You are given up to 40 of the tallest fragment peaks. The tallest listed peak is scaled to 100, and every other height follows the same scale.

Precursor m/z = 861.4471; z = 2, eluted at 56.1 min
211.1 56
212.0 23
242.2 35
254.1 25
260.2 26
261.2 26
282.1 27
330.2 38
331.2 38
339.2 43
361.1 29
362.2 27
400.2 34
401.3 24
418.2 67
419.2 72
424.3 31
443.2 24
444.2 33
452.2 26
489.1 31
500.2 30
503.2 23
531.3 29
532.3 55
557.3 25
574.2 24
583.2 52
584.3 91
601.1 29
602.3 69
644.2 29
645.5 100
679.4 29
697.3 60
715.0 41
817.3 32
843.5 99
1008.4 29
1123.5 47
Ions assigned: y4 = 503.2 | y8 = 1008.4 | y9 = 1123.5 | b2 = 211.1 | b3 = 282.1 | b4 = 339.2 | b5 = 452.2 | b8 = 843.5 | a3 = 254.1 | a5 = 424.3
Proposed peptide: PIAGLFDEFTQTVQR
Conf.: high, 99%
Modifications: none
Formula: C78H120N20O24
Precursor error: +0.7 ppm
Share of listed intensity explained: 25%
Cleavages seen: 8 of 14
Source protein: Probable spore germination lipoprotein YhcN (yhcN, P54598)
Taxon: Bacillus subtilis

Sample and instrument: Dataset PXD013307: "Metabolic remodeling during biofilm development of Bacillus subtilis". Organism of origin: Bacillus subtilis subsp. subtilis NCIB 3610 = ATCC 6051 = DSM 10. Experimental condition: strain: NCIB 3610; material: pellicle biofilm cells; time: 32 h. Cleavage enzyme: trypsin. Precursor fragmentation: HCD. Fragment masses are of low resolution, good to about 0.5 m/z.